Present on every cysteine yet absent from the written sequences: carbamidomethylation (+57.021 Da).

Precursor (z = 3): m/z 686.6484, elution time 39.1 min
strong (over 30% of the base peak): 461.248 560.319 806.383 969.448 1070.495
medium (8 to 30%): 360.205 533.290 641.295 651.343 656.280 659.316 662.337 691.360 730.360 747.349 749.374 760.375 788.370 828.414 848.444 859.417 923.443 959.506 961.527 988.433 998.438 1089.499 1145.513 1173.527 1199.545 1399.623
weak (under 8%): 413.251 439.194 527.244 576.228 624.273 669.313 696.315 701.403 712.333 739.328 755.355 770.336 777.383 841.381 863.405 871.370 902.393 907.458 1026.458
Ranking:
1) AFNPTQAEETYS(fo)MVTANR	90%
Molecular formula: C87H132N24O32S
Calculated mass: 2056.9160 Da
Mass error: +3.6 ppm
Cleavages seen: 11 of 17
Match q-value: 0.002
Taxon: Arabidopsis thaliana
Order not fixed by the main ion series: A1-N3, P4-Q6, A16-R18
Peaks accounted for: 360.205 is y3, 461.248 is y4, 527.244 is y9-17^2+, 560.319 is y5, 641.295 is b6-18, 656.280 is y11-17^2+, 659.316 is b6, 691.360 is y6, 712.333 is b7-18, 730.360 is b7, 788.370 is y7-18, 806.383 is y7, 841.381 is b8-18, 863.405 is y15^2+, 969.448 is y8, 988.433 is b9, 1070.495 is y9, 1089.499 is b10, 1199.545 is y10, 1399.623 is y12

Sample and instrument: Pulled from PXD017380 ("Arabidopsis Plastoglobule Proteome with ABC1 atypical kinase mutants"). The sample comes from Arabidopsis thaliana. Sample conditions: strain: Col-0; time: 2.5 weeks growth; medium: soil, 16 hour photoperiod. The digest was prepared with trypsin. The instrument was Q Exactive.